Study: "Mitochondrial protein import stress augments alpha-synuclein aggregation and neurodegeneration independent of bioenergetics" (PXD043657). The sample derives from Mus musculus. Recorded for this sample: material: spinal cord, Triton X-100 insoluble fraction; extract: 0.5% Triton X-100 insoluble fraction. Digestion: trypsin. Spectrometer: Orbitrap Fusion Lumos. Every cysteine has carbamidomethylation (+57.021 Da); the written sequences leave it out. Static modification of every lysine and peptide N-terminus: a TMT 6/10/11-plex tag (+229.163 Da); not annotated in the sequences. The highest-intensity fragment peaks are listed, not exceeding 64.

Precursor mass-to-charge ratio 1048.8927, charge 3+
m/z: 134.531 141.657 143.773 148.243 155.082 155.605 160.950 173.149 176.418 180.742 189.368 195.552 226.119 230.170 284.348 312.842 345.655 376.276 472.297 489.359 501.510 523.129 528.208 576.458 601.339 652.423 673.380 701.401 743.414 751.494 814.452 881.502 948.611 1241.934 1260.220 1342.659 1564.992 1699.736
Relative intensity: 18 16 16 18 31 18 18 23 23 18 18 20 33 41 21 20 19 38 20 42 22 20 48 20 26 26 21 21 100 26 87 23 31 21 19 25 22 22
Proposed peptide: ELEAAAPWEDPGALASSSDAPVVYLK
Chance of being right: 90%
Theoretical neutral mass: 3143.6432 Da
Mass error: +4.1 ppm
Cleavages seen: 8 of 25
Species: Mus musculus
Measured neutral mass: 3143.656 Da
Marked peaks: y1 376.28, y2 489.36, y3 652.42, y4 751.49, b2 472.30, b3 601.34, b5 743.41, b6 814.45, int. PGA 226.12, int. PWED 528.21, intact tag 230.17